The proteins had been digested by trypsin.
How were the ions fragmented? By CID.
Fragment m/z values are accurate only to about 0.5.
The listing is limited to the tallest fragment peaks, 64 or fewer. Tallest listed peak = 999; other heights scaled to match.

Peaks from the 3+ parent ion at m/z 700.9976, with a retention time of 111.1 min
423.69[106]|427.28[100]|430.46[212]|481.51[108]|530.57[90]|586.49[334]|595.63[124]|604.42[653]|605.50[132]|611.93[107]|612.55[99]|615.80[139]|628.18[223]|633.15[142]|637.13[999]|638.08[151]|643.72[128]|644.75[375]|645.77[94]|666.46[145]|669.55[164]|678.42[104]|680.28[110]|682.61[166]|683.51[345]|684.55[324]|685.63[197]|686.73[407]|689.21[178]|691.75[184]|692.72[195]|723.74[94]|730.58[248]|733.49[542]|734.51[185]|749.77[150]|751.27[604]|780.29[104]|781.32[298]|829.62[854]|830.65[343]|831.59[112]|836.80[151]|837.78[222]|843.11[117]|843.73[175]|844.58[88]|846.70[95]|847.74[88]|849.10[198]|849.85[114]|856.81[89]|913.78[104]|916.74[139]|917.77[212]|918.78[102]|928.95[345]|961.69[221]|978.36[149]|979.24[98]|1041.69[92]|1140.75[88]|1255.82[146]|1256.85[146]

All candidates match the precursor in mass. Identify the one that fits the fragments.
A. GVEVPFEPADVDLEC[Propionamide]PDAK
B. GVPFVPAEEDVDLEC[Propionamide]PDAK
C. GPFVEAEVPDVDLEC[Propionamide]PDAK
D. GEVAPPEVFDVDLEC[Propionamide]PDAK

C (GPFVEAEVPDVDLEC[Propionamide]PDAK). Compare the matched b and y ions: 11 for A, 11 for B, 16 for C and 12 for D.

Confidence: 90%
Annotated peaks: 430.46 (y4); 481.51 (y8++); 586.49 (y5-H2O); 604.42 (y5); 605.50 (y5 M+1); 637.13 (y11++); 686.73 (y12++); 730.58 (b7); 733.49 (y6); 734.51 (y6 M+1); 749.77 (b14++); 751.27 (y13++); 829.62 (b8); 830.65 (b8 M+1); 836.80 (b15++); 846.70 (y7); 961.69 (y8); 978.36 (b18++); 1041.69 (b10); 1140.75 (b11); 1255.82 (b12)